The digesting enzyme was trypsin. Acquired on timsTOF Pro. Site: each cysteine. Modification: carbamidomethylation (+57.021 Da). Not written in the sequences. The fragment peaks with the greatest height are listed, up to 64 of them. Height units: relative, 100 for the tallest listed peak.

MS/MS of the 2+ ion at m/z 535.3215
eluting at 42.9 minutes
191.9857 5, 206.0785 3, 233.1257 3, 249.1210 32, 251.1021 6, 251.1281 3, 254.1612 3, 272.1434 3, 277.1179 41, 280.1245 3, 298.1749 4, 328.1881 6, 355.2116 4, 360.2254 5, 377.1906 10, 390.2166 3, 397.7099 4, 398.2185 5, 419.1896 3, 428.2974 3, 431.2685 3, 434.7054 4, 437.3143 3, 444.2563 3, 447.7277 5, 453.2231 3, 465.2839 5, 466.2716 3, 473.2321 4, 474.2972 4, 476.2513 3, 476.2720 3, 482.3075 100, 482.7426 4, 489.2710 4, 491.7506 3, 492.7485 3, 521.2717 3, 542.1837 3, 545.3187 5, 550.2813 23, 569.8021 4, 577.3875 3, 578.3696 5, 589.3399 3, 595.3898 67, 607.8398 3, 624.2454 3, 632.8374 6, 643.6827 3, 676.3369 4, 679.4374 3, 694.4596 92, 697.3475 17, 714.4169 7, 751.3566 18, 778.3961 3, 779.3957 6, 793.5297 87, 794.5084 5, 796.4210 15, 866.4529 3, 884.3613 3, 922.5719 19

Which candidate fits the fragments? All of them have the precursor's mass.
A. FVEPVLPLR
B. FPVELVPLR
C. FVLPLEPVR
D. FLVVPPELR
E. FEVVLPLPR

Select E (FEVVLPLPR). Matched b and y ions by option: 3 for A, 2 for B, 2 for C, 2 for D and 6 for E.

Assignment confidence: confident
Fragment matches: 249.1210 is a(2), 254.1612 is y(2)-H2O, 277.1179 is b(2), 328.1881 is internal EVV, 465.2839 is y(4)-NH3, 482.3075 is y(4), 578.3696 is y(5)-NH3, 595.3898 is y(5), 694.4596 is y(6), 793.5297 is y(7), 922.5719 is y(8)